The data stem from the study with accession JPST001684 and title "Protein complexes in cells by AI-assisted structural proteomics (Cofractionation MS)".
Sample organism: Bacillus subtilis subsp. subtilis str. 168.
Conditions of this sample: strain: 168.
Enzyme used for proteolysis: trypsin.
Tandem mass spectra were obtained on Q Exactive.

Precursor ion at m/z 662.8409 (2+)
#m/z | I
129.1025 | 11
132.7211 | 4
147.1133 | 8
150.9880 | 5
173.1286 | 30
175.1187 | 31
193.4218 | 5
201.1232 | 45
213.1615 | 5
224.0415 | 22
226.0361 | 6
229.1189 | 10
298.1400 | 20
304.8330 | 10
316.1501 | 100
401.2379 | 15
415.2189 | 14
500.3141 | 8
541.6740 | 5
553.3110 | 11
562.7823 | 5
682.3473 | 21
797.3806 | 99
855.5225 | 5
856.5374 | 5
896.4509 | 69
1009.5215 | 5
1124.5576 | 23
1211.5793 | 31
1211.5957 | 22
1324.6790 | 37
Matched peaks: y1+ (175.1187), y4+ (553.3110), y5+ (682.3473), y6+ (797.3806), y7+ (896.4509), y8+ (1009.5215), y9+ (1124.5576), y9++ (562.7823), y10+ (1211.5957), b2+ (201.1232), b3+ (316.1501), b3-H2O+ (298.1400), a2+ (173.1286), prec+ (1324.6790), int LV (213.1615), int DL (229.1189), int SDLV (415.2189)
Possible identities:
  ISDLVDESYKR, 0.99
Mods: none | Molecular formula: C57H93N15O21 | Theoretical neutral mass: 1323.6670 Da | Error: +0.2 ppm | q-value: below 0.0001 | Protein: Glutamyl-tRNA(Gln) amidotransferase subunit A (gatA, O06491) | Taxon: Bacillus subtilis | Neutral mass: 1323.667 Da